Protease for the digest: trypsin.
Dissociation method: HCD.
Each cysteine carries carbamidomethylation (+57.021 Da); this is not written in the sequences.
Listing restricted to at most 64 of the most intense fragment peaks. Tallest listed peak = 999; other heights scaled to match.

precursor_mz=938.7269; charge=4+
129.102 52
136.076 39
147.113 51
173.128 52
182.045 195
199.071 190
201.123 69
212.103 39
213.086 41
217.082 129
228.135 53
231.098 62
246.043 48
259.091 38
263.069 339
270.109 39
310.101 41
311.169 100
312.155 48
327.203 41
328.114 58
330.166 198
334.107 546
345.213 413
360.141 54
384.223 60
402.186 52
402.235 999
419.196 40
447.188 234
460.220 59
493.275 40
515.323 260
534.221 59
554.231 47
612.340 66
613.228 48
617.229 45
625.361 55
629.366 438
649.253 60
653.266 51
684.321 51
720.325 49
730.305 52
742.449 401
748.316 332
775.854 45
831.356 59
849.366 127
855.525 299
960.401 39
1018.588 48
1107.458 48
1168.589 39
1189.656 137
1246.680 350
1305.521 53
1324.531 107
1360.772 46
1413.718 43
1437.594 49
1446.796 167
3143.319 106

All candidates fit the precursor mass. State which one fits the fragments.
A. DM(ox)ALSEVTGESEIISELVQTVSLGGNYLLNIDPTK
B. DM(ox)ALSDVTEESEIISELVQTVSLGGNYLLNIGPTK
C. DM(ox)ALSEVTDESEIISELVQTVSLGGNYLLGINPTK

DM(ox)ALSDVTEESEIISELVQTVSLGGNYLLNIGPTK, listed as B. Match counts for b and y ions: 6 for A, 19 for B and 14 for C.

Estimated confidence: secure, 99%
Fragment assignments: y1 = 147.113 | y3 = 345.213 | y4 = 402.235 | y5 = 515.323 | y6 = 629.366 | y7 = 742.449 | y8 = 855.525 | y9 = 1018.588 | y11 = 1189.656 | y12 = 1246.680 | y14 = 1446.796 | b2 = 263.069 | b3 = 334.107 | b4 = 447.188 | b5 = 534.221 | b6 = 649.253 | b7 = 748.316 | b8 = 849.366 | b10 = 1107.458 | y1-H2O = 129.102 | y3-H2O = 327.203 | y4-H2O = 384.223 | y6-NH3 = 612.340 | b2-CH4SO = 199.071 | b3-CH4SO = 270.109 | b7-CH4SO = 684.321 | b7-H2O = 730.305 | b8-H2O = 831.356 | b9-H2O = 960.401 | b12-H2O = 1305.521 | a4 = 419.196 | a7 = 720.325 | int(LS-CO) = 173.128 | int(LS) = 201.123 | int(TE-H2O) = 213.086 | int(ES) = 217.082 | int(VQ) = 228.135 | int(TE) = 231.098 | int(EE) = 259.091 | int(VTE-H2O) = 312.155 | int(VTE) = 330.166 | int(TEE) = 360.141 | Y immonium = 136.076